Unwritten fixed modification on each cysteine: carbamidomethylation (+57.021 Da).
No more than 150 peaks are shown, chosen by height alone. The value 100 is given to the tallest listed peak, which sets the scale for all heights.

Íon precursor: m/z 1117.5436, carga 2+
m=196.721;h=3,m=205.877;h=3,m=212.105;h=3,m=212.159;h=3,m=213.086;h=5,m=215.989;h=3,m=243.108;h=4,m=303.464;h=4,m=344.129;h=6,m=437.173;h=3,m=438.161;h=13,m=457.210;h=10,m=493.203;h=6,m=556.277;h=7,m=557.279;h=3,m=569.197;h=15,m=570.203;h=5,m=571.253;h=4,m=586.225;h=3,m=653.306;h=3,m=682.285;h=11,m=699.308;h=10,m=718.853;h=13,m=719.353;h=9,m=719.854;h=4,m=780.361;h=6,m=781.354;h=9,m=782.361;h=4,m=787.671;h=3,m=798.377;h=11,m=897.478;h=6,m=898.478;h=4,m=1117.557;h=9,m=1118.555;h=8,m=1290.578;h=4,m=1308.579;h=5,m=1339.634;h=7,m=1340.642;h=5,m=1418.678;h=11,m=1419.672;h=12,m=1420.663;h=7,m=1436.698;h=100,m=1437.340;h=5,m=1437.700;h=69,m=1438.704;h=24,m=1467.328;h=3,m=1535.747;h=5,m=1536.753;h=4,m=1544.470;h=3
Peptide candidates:
1. QNPDMLVPPETDHGTVENLK - highly likely
Chemical formula: C95H152N26O34S
Monoisotopic mass: 2233.0685 Da
Precursor error: +1.9 ppm
Explained intensity: 84%
Bonds covered: 6 of 19
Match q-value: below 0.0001
Protein: Oxalate decarboxylase (BATR1942_14555, A0ABN3ZFJ5)
Residues: 30-49
Neutral mass: 2233.073 Da
Order not fixed by the main ion series: Q1-N2, P3-M5, P9-D12, H13-K20
Fragment annotation:
1436.698 y13
1437.700 y13 iso1
1438.704 y13 iso2
569.197 b5-NH3
718.853 y13 2+
438.161 b4-NH3
1419.672 y13-NH3
682.285 b6-NH3
798.377 b7
1418.678 y13-H2O
699.308 b6
457.210 internal PDML
781.354 b7-NH3
719.353 y13 2+ iso1
1339.634 y12
556.277 internal PDMLV
1420.663 y13-NH3 iso1
780.361 b7-H2O
897.478 y8
1535.747 y14
570.203 b5-NH3 iso1
213.086 internal PD
1340.642 y12 iso1
1536.753 y14 iso1
243.108 b2
898.478 y8 iso1
719.854 y13 2+ iso2
782.361 b7-NH3 iso1
557.279 internal PDMLV iso1
586.225 b5
437.173 b4-H2O

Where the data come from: Origin (species): Bacillus atrophaeus ATCC 9372. Sample conditions: strain: ATCC 9372; material: spores; extract: SDS-PAGE single band, trypsin digest. The proteins had been digested by trypsin. Data were collected on Q Exactive HF.